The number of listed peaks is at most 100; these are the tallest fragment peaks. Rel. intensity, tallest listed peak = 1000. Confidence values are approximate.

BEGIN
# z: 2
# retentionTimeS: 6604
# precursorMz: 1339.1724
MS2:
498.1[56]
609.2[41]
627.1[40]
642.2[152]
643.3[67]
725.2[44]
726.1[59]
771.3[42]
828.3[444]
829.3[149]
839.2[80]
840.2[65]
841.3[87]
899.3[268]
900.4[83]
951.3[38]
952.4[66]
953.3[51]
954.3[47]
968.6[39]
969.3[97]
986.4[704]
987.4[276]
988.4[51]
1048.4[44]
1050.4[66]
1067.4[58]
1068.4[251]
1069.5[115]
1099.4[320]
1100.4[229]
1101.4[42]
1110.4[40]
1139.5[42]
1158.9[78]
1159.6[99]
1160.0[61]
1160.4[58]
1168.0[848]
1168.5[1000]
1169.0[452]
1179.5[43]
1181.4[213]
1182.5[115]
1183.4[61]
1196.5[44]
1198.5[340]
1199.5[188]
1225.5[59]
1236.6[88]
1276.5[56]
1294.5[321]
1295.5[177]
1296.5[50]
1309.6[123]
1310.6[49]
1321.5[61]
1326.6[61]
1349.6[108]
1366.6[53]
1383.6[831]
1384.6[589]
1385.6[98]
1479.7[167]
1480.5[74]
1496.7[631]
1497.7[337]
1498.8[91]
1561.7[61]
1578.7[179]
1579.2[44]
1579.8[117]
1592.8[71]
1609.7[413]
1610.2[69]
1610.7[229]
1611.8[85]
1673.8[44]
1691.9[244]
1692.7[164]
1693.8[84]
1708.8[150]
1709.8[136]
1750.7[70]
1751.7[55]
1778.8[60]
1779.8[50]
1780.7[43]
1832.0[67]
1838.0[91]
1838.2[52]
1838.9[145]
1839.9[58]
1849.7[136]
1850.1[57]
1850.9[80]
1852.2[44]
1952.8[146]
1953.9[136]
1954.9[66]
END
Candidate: AGVDPGEVDEVILGQVLSAGEGQNPAR [0.99]
Modified residues: none
Precursor error: -2.0 ppm
Explained intensity: 70%
Bonds covered: 16 of 26
What each peak is: [(609.2, "b7-17"), (642.2, "y6"), (643.3, "y6 M+1"), (725.2, "b8"), (771.3, "y7"), (828.3, "y8"), (829.3, "y8 M+1"), (899.3, "y9"), (900.4, "y9 M+1"), (951.3, "b10-18"), (969.3, "b10"), (986.4, "y10"), (987.4, "y10 M+1"), (1050.4, "b11-18"), (1068.4, "b11"), (1069.5, "b11 M+1"), (1099.4, "y11"), (1100.4, "y11 M+1"), (1168.5, "y23^2+"), (1181.4, "b12"), (1182.5, "b12 M+1"), (1198.5, "y12"), (1199.5, "y12 M+1"), (1225.5, "y24^2+"), (1276.5, "b13-18"), (1294.5, "b13"), (1295.5, "b13 M+1"), (1309.6, "y13-17"), (1310.6, "y13-17 M+1"), (1326.6, "y13"), (1366.6, "y14-17"), (1383.6, "y14"), (1384.6, "y14 M+1"), (1479.7, "b15 or y15-17"), (1496.7, "y15"), (1497.7, "y15 M+1"), (1561.7, "b16-17"), (1578.7, "b16"), (1592.8, "y16-17"), (1609.7, "y16"), (1673.8, "b17-18"), (1691.9, "b17 or y17-17"), (1708.8, "y17"), (1709.8, "y17 M+1"), (1778.8, "b18"), (1779.8, "b18 M+1"), (1832.0, "b19-18"), (1838.0, "y18"), (1849.7, "b19"), (1952.8, "y19"), (1953.9, "y19 M+1")]

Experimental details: Source species: Rhizobium cf. leguminosarum. Proteolytic enzyme: trypsin. The fragmentation method was CID, and the measurements were made on LTQ Orbitrap Elite. Fragment masses are of low resolution, good to about 0.5 m/z.